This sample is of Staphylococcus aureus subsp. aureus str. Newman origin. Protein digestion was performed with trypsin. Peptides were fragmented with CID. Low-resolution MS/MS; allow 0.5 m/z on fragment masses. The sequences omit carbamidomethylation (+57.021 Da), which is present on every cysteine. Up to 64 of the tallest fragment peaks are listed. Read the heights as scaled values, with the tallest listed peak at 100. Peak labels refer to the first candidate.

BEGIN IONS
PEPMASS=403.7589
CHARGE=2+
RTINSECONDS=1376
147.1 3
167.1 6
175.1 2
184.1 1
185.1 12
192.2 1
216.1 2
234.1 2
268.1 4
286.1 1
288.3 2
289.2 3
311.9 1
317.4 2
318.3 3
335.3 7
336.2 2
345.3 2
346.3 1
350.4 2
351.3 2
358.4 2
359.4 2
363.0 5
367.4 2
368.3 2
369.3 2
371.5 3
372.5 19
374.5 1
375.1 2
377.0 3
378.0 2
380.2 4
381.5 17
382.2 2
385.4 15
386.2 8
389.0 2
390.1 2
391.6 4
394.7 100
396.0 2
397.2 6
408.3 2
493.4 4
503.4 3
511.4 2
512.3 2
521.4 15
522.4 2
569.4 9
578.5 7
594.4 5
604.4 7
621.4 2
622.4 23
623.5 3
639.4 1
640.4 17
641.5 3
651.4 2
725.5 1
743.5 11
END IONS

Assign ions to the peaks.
{"185.1": "y1", "569.4": "y5", "640.4": "y6", "521.4": "b5", "622.4": "b6", "167.1": "y1-H2O", "268.1": "y2-H2O", "382.2": "y3-NH3", "503.4": "b5-H2O", "604.4": "b6-H2O", "493.4": "a5", "594.4": "a6", "394.7": "prec-H2O++", "522.4": "b5 isotope", "641.5": "y6 isotope"}

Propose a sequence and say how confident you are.
R[+10.0083]AGLLTR[+10.0083] (99%)